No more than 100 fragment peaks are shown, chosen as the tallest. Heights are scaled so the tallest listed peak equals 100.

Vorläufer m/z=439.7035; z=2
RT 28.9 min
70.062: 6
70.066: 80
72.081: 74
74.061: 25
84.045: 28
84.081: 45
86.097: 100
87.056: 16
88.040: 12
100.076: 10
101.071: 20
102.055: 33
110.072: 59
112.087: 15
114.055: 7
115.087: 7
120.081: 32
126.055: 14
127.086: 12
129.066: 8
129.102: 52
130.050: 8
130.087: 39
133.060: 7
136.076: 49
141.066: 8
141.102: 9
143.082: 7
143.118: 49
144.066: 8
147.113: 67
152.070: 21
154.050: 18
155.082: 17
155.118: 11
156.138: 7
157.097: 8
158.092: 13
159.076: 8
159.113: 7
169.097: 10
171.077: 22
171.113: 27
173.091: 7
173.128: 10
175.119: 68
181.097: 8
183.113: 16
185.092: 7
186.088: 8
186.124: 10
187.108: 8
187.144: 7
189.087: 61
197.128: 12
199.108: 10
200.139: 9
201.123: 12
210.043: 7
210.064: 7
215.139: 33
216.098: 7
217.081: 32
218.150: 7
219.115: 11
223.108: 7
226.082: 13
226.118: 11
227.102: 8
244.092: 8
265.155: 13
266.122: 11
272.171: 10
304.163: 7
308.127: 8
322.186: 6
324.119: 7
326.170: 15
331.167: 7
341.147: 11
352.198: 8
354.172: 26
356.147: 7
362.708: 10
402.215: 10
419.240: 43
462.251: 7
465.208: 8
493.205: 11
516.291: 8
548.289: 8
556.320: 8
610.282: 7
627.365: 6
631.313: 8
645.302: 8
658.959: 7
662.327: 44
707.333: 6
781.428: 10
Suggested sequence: SENEPFR [secure]
Mods: none
Calculated mass: 877.3930 Da
Explained intensity: 28%
Cleavages seen: 5 of 6
Protein's organism: Caenorhabditis elegans
Neutral mass: 877.392 Da
Residues the ladder does not order: S1-E2
Peaks accounted for:
imm P: 70.07
imm E-H2O: 84.05
imm N: 87.06
imm E: 102.06
imm R-NH3: 112.09
imm F: 120.08
y1-NH3: 158.09
y1: 175.12
a2: 189.09
b2: 217.08
y2: 322.19
internal-NEP: 341.15
y3-NH3: 402.22
y3: 419.24
y4: 548.29
y5-NH3: 645.30
y5: 662.33

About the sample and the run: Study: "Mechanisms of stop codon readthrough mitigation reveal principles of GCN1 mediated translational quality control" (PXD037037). Species in the dataset: Caenorhabditis elegans and Homo sapiens. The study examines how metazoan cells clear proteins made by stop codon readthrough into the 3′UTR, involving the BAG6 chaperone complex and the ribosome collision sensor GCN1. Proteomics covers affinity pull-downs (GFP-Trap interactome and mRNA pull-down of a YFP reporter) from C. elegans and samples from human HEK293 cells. Digestion was done with trypsin. Instrument: Q Exactive HF, HCD.